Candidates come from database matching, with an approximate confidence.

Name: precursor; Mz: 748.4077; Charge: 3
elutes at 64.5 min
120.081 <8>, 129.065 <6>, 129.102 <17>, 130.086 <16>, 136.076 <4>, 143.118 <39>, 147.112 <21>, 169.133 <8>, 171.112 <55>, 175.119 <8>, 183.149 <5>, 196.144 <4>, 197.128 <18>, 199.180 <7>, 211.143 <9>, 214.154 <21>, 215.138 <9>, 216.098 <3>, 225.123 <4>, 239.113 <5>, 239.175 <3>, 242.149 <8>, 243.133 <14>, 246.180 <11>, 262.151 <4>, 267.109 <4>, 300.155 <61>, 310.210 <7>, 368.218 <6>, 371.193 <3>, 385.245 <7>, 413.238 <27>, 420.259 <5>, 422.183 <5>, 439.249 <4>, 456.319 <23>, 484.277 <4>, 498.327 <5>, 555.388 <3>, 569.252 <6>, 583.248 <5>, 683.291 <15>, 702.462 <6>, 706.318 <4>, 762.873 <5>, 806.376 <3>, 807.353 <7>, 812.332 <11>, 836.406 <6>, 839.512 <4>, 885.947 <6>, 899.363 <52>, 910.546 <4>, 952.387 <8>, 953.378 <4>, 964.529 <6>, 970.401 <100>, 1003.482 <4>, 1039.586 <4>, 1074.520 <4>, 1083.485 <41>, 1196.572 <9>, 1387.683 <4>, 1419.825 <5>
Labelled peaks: {"immonium F": 120.081, "y1-18": 129.102, "y1-17": 130.086, "y1": 147.112, "a2": 214.154, "b2-17": 225.123, "b2": 242.149, "y2": 246.180, "internal-VPL": 310.210, "y7(2+)": 420.259, "y4": 456.319, "y5": 555.388, "b5-17": 569.252, "b6-17": 706.318, "b14-17(2+)": 762.873, "b7-18": 806.376, "b7-17": 807.353, "b15-17(2+)": 836.406, "y7": 839.512, "b16-17(2+)": 885.947, "y8": 910.546, "b9-17": 1003.482, "y9": 1039.586, "b10-17": 1074.520, "b13-17": 1387.683, "y13": 1419.825}
Top candidate: QISQEHTPVALEAHFVPLVK - 99%
Mods: none
Theoretical neutral mass: 2242.2110 Da
Intensity explained: 27%
Source protein: Serine/threonine-protein phosphatase 2A 65 kDa regulatory subunit A beta isoform (Ppp2r1b, Q7TNP2)
Residues: 126-145
Taxon: Mus musculus
Observed mass: 2242.201 Da
Residues whose order the peaks leave open: Q1-I2, S3-T7, P8-L11, H14-F15, P17-L18
Likely interfering peptide: GLELIASENFC(cam)SR (2+, m/z 748.36): b2 171.112, y1 175.119, y2 262.151, b3 300.155, b4 413.238, y3 422.183, y5 683.291, y6 812.332, y7 899.363, y8 970.401, y9 1083.485, y10 1196.572

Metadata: This one is from Mus musculus. Conditions of this sample: material: male germ cells; fraction: fraction 3. The proteins underwent trypsin digestion. Instrument: Q Exactive HF (fragmentation by HCD).